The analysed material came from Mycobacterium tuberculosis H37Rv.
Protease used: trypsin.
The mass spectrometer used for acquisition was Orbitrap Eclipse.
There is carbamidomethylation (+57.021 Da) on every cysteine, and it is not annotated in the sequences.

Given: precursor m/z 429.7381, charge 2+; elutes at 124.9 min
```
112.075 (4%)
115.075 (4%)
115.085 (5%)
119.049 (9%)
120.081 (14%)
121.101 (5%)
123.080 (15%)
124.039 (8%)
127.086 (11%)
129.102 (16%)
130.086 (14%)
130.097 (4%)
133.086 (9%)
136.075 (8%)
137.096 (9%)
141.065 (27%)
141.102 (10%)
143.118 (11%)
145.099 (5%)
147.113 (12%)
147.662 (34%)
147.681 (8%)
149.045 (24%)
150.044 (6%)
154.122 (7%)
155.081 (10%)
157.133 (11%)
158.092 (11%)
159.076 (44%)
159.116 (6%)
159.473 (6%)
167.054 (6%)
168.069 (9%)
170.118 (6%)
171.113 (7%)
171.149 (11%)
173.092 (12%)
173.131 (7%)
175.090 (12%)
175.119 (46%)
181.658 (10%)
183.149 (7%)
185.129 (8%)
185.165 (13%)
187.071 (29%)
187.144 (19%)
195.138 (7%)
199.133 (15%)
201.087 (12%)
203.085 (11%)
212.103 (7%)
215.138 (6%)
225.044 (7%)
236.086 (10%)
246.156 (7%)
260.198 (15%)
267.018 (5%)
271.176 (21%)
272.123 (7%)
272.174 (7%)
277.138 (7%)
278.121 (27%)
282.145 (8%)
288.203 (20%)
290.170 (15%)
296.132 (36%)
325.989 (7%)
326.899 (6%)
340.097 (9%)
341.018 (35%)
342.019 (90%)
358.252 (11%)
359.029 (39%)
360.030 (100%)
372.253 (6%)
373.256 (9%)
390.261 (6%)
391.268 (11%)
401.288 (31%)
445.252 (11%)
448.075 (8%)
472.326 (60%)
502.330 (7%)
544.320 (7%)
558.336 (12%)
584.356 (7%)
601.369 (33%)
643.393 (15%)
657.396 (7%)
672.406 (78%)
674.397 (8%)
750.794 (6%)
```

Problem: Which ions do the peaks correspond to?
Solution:
mz,ion
158.092,y1-NH3
159.076,a2
175.119,y1
187.071,b2
271.176,y2-NH3
272.123,int(AEA)
288.203,y2
401.288,y3
472.326,y4
601.369,y5
672.406,y6

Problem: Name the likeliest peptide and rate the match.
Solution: GEAEALLR (confidence 99%)